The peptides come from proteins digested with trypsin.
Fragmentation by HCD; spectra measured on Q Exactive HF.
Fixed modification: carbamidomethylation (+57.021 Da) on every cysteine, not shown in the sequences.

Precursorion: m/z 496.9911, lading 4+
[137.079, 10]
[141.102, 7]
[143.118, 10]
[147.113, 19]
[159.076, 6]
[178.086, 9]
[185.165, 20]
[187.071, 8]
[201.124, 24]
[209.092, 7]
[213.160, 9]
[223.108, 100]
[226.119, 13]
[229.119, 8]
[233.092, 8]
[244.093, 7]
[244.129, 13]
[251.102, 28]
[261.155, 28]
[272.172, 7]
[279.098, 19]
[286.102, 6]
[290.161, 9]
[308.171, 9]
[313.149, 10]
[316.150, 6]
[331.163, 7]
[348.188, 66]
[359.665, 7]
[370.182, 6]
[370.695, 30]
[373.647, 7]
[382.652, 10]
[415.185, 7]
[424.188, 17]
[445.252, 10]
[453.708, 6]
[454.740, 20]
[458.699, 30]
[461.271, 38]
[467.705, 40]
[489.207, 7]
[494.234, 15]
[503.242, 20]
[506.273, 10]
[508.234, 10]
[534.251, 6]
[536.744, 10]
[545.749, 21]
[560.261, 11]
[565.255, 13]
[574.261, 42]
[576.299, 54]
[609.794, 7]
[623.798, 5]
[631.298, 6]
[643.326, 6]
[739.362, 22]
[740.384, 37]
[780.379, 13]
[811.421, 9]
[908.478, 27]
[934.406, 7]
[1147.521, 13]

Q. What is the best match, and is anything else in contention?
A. {"GIHGEHSESVGGVYDISNK": "99%"}

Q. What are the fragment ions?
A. y1 at 147.113 | y2 at 261.155 | y3 at 348.188 | y4 at 461.271 | y5 at 576.299 | y6 at 739.362 | y6^2 at 370.182 | b3 at 308.171 | b5 at 494.234 | b6 at 631.298 | b6^2 at 316.150 | b7^2 at 359.665 | b8^2 at 424.188 | b9 at 934.406 | b9^2 at 467.705 | b11^2 at 545.749 | b12 at 1147.521 | b12^2 at 574.261 | b13^2 at 623.798 | y2-NH3 at 244.129 | y3-NH3 at 331.163 | b3-H2O at 290.161 | b8-H2O^2 at 415.185 | b9-H2O^2 at 458.699 | b10-H2O^2 at 508.234 | b11-H2O^2 at 536.744 | b12-H2O^2 at 565.255 | a2 at 143.118 | internal-GE-CO at 159.076 | internal-GE at 187.071 | internal-IS at 201.124 | internal-DI at 229.119 | internal-YD at 279.098
Further peaks fit a co-eluting peptide: SYADGSPAPHSFPR (3+), giving b2 at 251.102 | y2 at 272.172 | y4 at 506.273 | y5 at 643.326 | y6 at 740.384 | y7 at 811.421 | y8 at 908.478